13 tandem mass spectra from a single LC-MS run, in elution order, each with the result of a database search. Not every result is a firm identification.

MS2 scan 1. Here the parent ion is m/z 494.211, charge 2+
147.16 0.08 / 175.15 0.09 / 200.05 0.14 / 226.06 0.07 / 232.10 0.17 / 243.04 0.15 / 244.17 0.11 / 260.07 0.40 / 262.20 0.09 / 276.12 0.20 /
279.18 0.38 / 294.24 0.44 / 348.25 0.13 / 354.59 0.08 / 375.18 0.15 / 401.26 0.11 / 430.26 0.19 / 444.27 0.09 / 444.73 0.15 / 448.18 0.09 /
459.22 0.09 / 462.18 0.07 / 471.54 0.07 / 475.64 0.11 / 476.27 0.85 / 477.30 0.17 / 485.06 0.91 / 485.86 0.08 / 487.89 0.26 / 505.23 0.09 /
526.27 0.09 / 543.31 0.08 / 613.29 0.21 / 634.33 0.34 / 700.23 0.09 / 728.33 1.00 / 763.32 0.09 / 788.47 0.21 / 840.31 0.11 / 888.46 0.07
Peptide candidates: {"VC[Carbamidomethyl]DSSYTR": "99%"}
Matched intensity: 42%
Protein's organism: Prymnesium parvum
Neutral mass: 986.407 Da
Identified fragments:
* 175.15 = y1+
* 232.10 = a2+
* 260.07 = b2+
* 276.12 = y2+
* 375.18 = b3+
* 444.73 = y7++
* 462.18 = b4+
* 485.06 = prec-H2O++
* 526.27 = y4+
* 613.29 = y5+
* 728.33 = y6+
* 888.46 = y7+

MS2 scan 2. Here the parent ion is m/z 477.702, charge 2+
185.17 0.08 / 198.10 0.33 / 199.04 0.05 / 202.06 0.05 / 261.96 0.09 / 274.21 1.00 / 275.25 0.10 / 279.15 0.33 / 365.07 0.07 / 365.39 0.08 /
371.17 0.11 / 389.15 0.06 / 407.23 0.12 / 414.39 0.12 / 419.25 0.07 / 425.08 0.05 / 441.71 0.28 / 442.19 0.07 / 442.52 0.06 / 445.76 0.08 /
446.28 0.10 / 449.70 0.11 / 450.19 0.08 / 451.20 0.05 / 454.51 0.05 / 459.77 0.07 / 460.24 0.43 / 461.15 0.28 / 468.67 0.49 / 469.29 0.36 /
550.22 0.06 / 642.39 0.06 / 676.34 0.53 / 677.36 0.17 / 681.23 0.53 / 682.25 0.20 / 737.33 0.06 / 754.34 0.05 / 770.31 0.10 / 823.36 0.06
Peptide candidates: {"MM[Oxidation]GTEDVR": "80%", "M[Oxidation]MGTEDVR": "20%"}
Protein's organism: Prymnesium parvum
Neutral mass: 953.389 Da
Identified fragments (best match):
* 274.21 = y2+
* 279.15 = b2+
* 371.17 = y3-H2O+
* 389.15 = y3+
* 419.25 = b4-H2O+
* 468.67 = prec-H2O++
* 676.34 = y6+
* 677.36 = y6+ M+1
* 681.23 = b6+
* 682.25 = b6+ M+1
* 823.36 = y7+

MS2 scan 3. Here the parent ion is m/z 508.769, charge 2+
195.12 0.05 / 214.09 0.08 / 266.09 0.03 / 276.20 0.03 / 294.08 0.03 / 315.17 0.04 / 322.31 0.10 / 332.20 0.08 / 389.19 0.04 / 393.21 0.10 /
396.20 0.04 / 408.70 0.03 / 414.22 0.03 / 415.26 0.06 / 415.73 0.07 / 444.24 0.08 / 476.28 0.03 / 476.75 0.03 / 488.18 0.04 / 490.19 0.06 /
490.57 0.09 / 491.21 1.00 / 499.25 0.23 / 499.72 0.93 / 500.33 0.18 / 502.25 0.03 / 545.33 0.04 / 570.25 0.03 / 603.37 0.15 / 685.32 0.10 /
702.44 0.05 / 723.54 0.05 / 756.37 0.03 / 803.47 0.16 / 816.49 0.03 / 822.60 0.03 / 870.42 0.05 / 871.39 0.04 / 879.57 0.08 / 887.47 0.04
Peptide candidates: {"VNTVDVNQK": "99%"}
Matched intensity: 41%
Protein's organism: Prymnesium parvum
Neutral mass: 1015.523 Da
Identified fragments:
* 214.09 = b2+
* 315.17 = b3+
* 389.19 = y3+
* 393.21 = y7-H2O++
* 396.20 = b4-H2O+
* 414.22 = b4+
* 499.72 = prec-H2O++
* 603.37 = y5+
* 685.32 = y6-NH3+
* 702.44 = y6+
* 803.47 = y7+
* 870.42 = b8+

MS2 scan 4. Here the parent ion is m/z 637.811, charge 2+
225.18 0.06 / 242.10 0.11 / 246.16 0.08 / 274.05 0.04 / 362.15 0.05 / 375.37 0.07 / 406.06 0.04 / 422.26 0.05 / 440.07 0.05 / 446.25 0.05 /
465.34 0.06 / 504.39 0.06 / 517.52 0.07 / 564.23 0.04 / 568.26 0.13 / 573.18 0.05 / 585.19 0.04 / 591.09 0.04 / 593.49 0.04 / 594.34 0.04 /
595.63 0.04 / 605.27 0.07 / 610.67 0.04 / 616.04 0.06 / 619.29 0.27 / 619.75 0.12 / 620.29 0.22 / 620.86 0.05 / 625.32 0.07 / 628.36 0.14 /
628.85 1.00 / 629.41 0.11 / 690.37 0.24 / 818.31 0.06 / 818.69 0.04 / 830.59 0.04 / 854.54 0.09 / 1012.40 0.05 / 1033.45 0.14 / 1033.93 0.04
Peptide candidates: {"QLSQQGEEEVK": "99%"}
Matched intensity: 53%
Protein's organism: Prymnesium parvum
Neutral mass: 1273.607 Da
Identified fragments:
* 225.18 = b2-NH3+
* 242.10 = b2+
* 246.16 = y2+
* 375.37 = y3+
* 440.07 = b4-NH3+
* 504.39 = y4+
* 568.26 = b5-NH3+
* 585.19 = b5+
* 625.32 = b6-NH3+
* 628.85 = prec-H2O++
* 690.37 = y6+
* 818.31 = y7+
* 1012.40 = b9-NH3+
* 1033.45 = y9+

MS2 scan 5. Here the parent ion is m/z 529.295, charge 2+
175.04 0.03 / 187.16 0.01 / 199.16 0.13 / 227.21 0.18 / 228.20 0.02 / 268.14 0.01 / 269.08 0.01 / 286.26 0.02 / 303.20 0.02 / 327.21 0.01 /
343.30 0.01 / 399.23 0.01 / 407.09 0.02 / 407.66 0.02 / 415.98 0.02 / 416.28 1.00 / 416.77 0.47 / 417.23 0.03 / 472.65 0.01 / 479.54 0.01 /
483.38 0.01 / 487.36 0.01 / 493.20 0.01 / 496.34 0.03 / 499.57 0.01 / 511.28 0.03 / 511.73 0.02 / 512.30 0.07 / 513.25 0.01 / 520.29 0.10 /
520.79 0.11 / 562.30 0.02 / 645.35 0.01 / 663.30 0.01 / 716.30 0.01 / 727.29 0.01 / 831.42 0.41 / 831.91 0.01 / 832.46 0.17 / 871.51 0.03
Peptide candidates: {"LLPATGETAGK": "90%"}
Matched intensity: 59%
Protein's organism: Prymnesium parvum
Neutral mass: 1056.575 Da
Identified fragments:
* 199.16 = a2+
* 227.21 = b2+
* 416.28 = y9++
* 496.34 = b5+
* 520.29 = prec-H2O++
* 562.30 = y6+
* 831.42 = y9+

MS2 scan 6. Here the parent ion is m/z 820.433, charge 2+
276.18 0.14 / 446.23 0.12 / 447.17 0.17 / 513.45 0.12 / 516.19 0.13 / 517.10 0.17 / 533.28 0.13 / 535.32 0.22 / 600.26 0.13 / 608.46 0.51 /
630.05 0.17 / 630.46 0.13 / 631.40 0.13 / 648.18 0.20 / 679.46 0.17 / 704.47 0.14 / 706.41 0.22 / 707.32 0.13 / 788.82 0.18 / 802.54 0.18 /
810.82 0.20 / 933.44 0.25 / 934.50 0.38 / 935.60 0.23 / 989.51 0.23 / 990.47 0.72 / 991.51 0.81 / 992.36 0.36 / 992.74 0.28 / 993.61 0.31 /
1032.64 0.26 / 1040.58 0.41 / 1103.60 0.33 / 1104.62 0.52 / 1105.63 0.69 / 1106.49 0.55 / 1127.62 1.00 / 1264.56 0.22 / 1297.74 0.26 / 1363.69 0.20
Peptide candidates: {"VNEGISPTYAPPAPVK": "90%"}
Matched intensity: 24%
Protein's organism: Prymnesium parvum
Neutral mass: 1638.851 Da
Identified fragments:
* 513.45 = b5+
* 600.26 = b6+
* 608.46 = y6+
* 679.46 = y7+
* 1032.64 = b10+
* 1040.58 = y10+
* 1127.62 = y11+
* 1297.74 = y13+

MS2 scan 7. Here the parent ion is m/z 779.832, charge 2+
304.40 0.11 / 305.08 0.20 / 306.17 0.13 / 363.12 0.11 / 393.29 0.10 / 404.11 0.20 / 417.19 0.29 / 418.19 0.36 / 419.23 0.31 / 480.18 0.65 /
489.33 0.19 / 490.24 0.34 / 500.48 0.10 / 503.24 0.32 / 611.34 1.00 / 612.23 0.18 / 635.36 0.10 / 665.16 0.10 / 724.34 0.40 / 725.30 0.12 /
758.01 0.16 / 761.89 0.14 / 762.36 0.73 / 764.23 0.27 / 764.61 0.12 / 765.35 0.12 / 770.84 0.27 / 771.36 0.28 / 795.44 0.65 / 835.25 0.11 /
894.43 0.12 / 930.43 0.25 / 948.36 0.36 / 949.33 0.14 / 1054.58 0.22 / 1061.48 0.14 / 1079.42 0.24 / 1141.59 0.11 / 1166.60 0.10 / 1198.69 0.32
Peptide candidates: {"SSDAGSC[Carbamidomethyl]VAIMSMSR": "99%"}
Matched intensity: 62%
Protein's organism: Prymnesium parvum
Neutral mass: 1557.649 Da
Identified fragments:
* 393.29 = y3+
* 418.19 = b5+
* 480.18 = y4+
* 611.34 = y5+
* 612.23 = y5+ M+1
* 635.36 = y12++
* 665.16 = b7+
* 724.34 = y6+
* 725.30 = y6+ M+1
* 764.23 = b8+
* 770.84 = prec-H2O++
* 795.44 = y7+
* 835.25 = b9+
* 894.43 = y8+
* 930.43 = b10-H2O+
* 948.36 = b10+
* 949.33 = b10+ M+1
* 1054.58 = y9+
* 1061.48 = b11-H2O+
* 1079.42 = b11+
* 1141.59 = y10+
* 1166.60 = b12+
* 1198.69 = y11+

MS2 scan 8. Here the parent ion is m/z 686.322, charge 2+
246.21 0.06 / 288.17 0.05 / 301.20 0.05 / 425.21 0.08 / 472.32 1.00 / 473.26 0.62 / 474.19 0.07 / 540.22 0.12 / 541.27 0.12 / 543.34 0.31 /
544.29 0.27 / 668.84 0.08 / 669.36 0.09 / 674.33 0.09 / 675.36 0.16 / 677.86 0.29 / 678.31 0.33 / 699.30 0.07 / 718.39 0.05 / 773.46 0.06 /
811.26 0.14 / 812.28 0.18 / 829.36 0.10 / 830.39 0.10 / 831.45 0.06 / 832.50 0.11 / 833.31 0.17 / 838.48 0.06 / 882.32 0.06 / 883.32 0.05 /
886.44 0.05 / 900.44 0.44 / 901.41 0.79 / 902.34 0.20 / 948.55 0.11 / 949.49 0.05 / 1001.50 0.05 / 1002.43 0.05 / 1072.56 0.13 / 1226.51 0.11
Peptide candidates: {"[Gln->pyro-Glu]-QAEIDGTMAPEVK": "99%"}
Matched intensity: 43%
Protein's organism: Prymnesium parvum
Neutral mass: 1370.629 Da
Identified fragments:
* 246.21 = y2+
* 425.21 = b4+
* 472.32 = y4+
* 540.22 = b5+
* 543.34 = y5+
* 674.33 = y6+
* 678.31 = prec-NH3++
* 811.26 = b8-H2O+
* 812.28 = b8-NH3+
* 829.36 = b8+
* 832.50 = y8+
* 882.32 = b9-H2O+
* 900.44 = b9+

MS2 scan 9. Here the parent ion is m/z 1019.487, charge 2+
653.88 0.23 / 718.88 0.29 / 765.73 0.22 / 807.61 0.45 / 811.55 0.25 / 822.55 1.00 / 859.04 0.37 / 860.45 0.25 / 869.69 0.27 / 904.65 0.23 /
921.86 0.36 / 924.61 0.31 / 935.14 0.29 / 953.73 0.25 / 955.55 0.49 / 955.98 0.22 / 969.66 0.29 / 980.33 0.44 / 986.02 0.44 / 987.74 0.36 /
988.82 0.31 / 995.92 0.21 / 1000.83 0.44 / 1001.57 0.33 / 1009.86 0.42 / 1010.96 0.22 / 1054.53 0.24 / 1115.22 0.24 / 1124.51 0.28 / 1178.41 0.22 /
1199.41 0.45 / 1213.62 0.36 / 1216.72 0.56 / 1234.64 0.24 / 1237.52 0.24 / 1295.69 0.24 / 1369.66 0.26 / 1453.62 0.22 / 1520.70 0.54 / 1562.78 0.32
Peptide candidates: {"GM[Oxidation]DVVTQIEQVGSANGTTSK": "90%"}
Matched intensity: 24%
Protein's organism: Prymnesium parvum
Neutral mass: 2036.959 Da
Identified fragments:
* 765.73 = y8+
* 822.55 = y9+
* 860.45 = b8+
* 904.65 = y10-NH3+
* 921.86 = y10+
* 1216.72 = b11+
* 1520.70 = y15+

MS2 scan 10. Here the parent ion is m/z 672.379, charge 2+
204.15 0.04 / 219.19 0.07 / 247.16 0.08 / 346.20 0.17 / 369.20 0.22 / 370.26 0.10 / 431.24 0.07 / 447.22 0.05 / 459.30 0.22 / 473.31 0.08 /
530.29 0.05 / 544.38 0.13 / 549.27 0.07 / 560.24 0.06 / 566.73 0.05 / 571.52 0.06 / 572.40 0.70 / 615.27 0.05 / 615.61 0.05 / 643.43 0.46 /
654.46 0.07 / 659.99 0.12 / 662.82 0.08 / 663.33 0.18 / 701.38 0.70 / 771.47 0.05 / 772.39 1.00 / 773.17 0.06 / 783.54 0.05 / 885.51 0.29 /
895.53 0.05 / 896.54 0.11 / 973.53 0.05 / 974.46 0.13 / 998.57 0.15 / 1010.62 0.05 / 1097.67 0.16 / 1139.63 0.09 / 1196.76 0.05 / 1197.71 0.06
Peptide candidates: {"FVVLLAPQEAEK": "99%"}
Matched intensity: 72%
Protein's organism: Prymnesium parvum
Neutral mass: 1342.743 Da
Identified fragments:
* 219.19 = a2+
* 247.16 = b2+
* 346.20 = b3+
* 431.24 = a4+
* 459.30 = b4+
* 544.38 = a5+
* 549.27 = y10++
* 572.40 = b5+
* 643.43 = b6+
* 663.33 = prec-H2O++
* 701.38 = y6+
* 772.39 = y7+
* 885.51 = y8+
* 998.57 = y9+
* 1097.67 = y10+
* 1196.76 = y11+
* 1197.71 = b11+

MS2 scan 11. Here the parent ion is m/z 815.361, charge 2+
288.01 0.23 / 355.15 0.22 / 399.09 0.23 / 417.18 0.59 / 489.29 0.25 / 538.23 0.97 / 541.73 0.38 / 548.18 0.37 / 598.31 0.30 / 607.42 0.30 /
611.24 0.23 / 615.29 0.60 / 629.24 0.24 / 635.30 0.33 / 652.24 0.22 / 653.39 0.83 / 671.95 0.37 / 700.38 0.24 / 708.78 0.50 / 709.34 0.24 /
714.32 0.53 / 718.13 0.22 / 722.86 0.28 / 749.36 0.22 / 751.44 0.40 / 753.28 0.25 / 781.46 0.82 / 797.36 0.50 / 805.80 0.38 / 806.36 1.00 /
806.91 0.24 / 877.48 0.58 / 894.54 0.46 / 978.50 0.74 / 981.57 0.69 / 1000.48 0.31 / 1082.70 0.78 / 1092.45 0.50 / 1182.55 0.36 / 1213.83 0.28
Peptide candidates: {"ANFDGFTYVDSGHLS": "90%"}
Matched intensity: 30%
Protein's organism: Prymnesium parvum
Neutral mass: 1628.707 Da
Identified fragments:
* 598.31 = y6-NH3+
* 615.29 = y6+
* 635.30 = b6-NH3+
* 652.24 = b6+
* 714.32 = y7+
* 722.86 = y13++
* 753.28 = b7+
* 806.36 = prec-H2O++
* 877.48 = y8+
* 978.50 = y9+
* 1182.55 = y11+

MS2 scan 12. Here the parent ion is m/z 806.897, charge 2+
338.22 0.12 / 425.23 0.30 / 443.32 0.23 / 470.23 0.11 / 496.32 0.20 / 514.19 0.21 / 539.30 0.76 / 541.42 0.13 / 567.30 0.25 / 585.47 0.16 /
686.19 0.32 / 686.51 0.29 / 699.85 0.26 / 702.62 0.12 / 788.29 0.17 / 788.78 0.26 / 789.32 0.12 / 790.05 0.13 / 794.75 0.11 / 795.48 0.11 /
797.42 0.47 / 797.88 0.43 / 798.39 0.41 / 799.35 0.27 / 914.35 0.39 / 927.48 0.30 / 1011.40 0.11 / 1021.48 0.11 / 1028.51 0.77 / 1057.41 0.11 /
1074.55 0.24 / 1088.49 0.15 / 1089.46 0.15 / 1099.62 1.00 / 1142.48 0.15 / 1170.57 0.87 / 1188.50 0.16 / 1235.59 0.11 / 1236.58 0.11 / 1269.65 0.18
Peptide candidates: {"TLEVAANDLFNSYR": "99%"}
Matched intensity: 68%
Protein's organism: Prymnesium parvum
Neutral mass: 1611.779 Da
Identified fragments:
* 338.22 = y2+
* 425.23 = y3+ or b4-H2O+
* 443.32 = b4+
* 496.32 = b5-H2O+
* 514.19 = b5+
* 539.30 = y4+
* 567.30 = b6-H2O+
* 585.47 = b6+
* 686.19 = y5+
* 699.85 = y12++
* 797.88 = prec-H2O++
* 914.35 = y7+
* 927.48 = b9+
* 1011.40 = y8-NH3+
* 1028.51 = y8+
* 1057.41 = b10-NH3+
* 1074.55 = b10+
* 1099.62 = y9+
* 1170.57 = y10+
* 1188.50 = b11+
* 1269.65 = y11+

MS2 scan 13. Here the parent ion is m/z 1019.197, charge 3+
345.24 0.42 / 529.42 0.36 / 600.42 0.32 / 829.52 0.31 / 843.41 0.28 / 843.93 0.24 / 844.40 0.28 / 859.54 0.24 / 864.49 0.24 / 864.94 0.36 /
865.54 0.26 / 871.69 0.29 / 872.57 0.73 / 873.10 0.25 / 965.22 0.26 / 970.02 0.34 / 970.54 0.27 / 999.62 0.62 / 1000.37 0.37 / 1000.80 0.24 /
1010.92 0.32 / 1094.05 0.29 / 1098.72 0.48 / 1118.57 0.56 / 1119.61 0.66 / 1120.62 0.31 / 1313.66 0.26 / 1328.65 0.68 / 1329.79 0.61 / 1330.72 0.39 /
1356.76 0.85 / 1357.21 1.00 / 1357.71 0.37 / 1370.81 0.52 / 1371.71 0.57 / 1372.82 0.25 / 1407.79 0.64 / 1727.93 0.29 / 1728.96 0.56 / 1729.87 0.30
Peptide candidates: {"KGPAM[Oxidation]GPAYTQPLPFIGGQEGAGTIAAITPK": "90%"}
Matched intensity: 39%
Protein's organism: Prymnesium parvum
Neutral mass: 3054.569 Da
Identified fragments:
* 345.24 = y3+
* 529.42 = y5+
* 600.42 = y6+
* 843.41 = b16++
* 864.94 = y18++
* 871.69 = y9+
* 970.02 = y20++
* 999.62 = y11+
* 1118.57 = b11+
* 1313.66 = y14+
* 1328.65 = b13+
* 1329.79 = b13+ M+1
* 1370.81 = y15+
* 1407.79 = b14-H2O+
* 1727.93 = y18+

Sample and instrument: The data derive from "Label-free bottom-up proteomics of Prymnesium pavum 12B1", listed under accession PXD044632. The sample analysed here came from Prymnesium parvum. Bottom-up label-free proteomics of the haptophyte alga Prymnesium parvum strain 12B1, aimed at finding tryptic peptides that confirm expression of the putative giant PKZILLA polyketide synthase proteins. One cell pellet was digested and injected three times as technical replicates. The proteins underwent trypsin digestion. Spectra were acquired by CID fragmentation; the instrument was Orbitrap Fusion. MS2 resolution: low (0.5 m/z tolerance).